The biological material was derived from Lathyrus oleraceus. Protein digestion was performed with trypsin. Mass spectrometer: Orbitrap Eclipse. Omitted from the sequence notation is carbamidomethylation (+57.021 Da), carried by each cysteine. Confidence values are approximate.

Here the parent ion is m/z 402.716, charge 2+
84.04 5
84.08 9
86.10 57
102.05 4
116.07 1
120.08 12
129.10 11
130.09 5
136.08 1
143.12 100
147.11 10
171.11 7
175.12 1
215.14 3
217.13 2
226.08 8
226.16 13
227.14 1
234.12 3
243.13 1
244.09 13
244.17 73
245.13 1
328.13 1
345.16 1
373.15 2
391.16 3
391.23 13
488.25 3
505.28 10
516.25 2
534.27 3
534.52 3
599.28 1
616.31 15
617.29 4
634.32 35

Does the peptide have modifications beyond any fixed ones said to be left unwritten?
The answer is no.

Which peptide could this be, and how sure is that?
GLENFPK (99%)

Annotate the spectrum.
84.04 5 immonium E-H2O
84.08 9 immonium K-NH3
86.10 57 immonium L/I
102.05 4 immonium E
116.07 1 ?
120.08 12 immonium F
129.10 11 y1-H2O
130.09 5 y1-NH3
136.08 1 ?
143.12 100 a2
147.11 10 y1
171.11 7 b2
175.12 1 ?
215.14 3 LE-CO internal
217.13 2 FP-CO internal
226.08 8 EN-H2O internal
226.16 13 y2-H2O
227.14 1 y2-NH3
234.12 3 ?
243.13 1 LE internal
244.09 13 EN internal
244.17 73 y2
245.13 1 FP internal
328.13 1 ?
345.16 1 ?
373.15 2 ENF-H2O internal
391.16 3 ENF internal
391.23 13 y3
488.25 3 y4-NH3
505.28 10 y4
516.25 2 ?
534.27 3 ?
534.52 3 ?
599.28 1 ?
616.31 15 y5-H2O
617.29 4 y5-NH3
634.32 35 y5

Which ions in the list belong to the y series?
y1, y2, y3, y4 and y5.

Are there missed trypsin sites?
Count: 0.

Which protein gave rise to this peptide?
Protein Ycf2 (ycf2, D5MAH4, Pisum sativum), residues 1188 to 1194 (not unique: other genes encoding it, 2).

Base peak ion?
At m/z 143.12: a2, corresponding to the first 2 residues (GL), charge 1+, minus CO.